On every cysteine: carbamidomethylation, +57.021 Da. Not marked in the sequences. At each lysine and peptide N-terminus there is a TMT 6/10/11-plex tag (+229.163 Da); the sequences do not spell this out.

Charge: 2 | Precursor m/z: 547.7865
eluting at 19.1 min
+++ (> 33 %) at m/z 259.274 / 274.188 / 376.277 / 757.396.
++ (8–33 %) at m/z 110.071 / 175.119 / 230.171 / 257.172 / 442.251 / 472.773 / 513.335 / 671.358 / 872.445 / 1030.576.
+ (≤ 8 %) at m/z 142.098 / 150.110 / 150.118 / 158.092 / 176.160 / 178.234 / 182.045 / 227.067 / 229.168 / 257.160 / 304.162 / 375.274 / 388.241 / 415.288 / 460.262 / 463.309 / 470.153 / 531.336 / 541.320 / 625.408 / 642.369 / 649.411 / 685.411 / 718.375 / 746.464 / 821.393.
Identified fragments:
158.092,y1-NH3
175.119,y1
230.171,tag ion
257.160,y2-NH3
274.188,y2
442.251,b2-CH4SO
541.320,b3-CH4SO
642.369,b4-CH4SO
718.375,y6
757.396,b5-CH4SO
821.393,b5
Candidates, best first: {"M[+15.9949]EVTDVR": "98%"}
Formula: C42[13C]4H80N11[15N]O16S
Bonds covered: 3 of 6
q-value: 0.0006
Source protein: Putative septation protein SpoVG (spoVG, P28015)
Protein's organism: Bacillus subtilis
Measured neutral mass: 1093.558 Da

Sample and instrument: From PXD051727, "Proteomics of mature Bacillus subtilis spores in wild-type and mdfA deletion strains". The material is from Bacillus subtilis PY79. Sample conditions: strain: PY79; material: mature spores; extract: high pH reversed-phase peptide fraction; fraction: 1. The peptides come from proteins digested with trypsin. The measurements were made on Orbitrap Fusion.